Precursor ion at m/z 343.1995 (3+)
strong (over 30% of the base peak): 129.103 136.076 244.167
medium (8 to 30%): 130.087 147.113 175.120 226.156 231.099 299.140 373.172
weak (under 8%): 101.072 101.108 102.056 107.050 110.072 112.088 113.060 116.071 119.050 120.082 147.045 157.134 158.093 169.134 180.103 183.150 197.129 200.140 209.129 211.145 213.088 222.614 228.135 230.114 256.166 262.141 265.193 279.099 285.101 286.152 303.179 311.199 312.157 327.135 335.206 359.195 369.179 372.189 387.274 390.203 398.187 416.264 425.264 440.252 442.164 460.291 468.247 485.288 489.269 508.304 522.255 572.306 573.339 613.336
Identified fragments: {"y1 +K": 147.113, "y2 +D": 262.141, "y3 +Q": 390.203, "y4 +V": 489.269, "b4": 440.252, "y1-H2O": 129.103, "y1-NH3": 130.087, "y3-H2O": 372.189, "y3-NH3": 373.172, "b2-NH3": 211.145, "Q immonium": 101.072, "K immonium": 101.108}
Putative peptide: VKPDVVQDK [probable]
Molecular formula: C45H78N12O15
Backbone bonds with an ion: 5 of 8
Measured neutral mass: 1026.577 Da
Residues the ladder does not order: V1-D4

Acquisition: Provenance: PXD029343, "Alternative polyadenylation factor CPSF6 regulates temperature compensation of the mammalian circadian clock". This one is from Homo sapiens. Sample details: strain: U-2 OS; material: cells. Peptides were produced with trypsin as the protease. The instrument in this experiment was Q Exactive HF; ions were fragmented by HCD.